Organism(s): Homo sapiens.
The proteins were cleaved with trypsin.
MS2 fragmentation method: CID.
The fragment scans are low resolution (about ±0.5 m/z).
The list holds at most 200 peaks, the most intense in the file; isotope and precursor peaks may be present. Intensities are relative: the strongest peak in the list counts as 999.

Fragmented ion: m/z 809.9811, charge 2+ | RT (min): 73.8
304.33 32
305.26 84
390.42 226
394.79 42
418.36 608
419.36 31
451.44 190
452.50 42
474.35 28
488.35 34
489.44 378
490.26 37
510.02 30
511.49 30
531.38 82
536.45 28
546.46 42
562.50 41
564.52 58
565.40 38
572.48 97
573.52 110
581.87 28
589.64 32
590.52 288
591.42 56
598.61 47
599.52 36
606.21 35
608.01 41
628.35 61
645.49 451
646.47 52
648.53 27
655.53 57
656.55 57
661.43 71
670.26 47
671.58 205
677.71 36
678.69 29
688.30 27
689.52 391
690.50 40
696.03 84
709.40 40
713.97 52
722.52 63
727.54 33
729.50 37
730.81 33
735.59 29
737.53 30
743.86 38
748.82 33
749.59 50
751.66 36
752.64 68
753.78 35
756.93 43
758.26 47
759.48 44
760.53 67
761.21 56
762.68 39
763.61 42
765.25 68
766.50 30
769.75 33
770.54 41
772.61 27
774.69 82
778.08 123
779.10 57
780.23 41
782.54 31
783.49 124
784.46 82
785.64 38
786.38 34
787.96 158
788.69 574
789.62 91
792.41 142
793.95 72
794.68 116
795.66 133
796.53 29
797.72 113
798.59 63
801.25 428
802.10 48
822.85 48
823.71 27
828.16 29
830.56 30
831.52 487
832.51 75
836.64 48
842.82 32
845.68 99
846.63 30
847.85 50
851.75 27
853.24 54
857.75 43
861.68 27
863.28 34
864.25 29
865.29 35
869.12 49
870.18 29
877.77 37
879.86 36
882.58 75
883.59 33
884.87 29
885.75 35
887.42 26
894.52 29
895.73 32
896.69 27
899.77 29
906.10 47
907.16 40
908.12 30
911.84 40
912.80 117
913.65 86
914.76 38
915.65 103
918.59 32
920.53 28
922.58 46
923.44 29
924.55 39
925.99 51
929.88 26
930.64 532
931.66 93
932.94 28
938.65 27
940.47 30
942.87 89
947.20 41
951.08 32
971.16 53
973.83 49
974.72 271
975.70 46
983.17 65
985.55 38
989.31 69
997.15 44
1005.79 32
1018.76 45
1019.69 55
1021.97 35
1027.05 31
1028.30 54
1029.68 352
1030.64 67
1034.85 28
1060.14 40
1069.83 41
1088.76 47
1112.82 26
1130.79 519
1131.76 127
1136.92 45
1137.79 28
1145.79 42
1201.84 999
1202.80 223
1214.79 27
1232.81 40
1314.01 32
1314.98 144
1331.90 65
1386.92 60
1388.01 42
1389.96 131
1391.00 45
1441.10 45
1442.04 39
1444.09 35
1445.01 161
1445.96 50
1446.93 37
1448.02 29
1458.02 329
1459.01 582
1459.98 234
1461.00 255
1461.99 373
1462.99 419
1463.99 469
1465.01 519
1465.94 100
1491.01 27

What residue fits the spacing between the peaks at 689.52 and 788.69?
Between the peaks lies a gap of 99.17, matching valine (V), for which the residue mass is 99.07.

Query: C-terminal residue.
It is arginine (R).

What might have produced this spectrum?
[TMTpro]-LATVVGENGSVLR
Certainty: 0.99

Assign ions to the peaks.
474.35 y4
531.38 y5
645.49 y6
831.52 y8
930.64 y9
1029.68 y10
1130.79 y11
1201.84 y12
418.36 b1
489.44 b2
590.52 b3
689.52 b4
788.69 b5
845.68 b6
974.72 b7
1088.76 b8
1145.79 b9
1232.81 b10
1331.90 b11
1445.01 b12
572.48 b3-H2O
573.52 b3-NH3
671.58 b4-H2O
1214.79 b10-H2O
390.42 a1
562.50 a3
801.25 p-H2O^2
419.36 b1 13C
490.26 b2 13C
591.42 b3 13C
646.47 y6 13C
690.50 b4 13C
789.62 b5 13C
832.51 y8 13C
846.63 b6 13C
931.66 y9 13C
975.70 b7 13C
1030.64 y10 13C
1131.76 y11 13C
1202.80 y12 13C
1445.96 b12 13C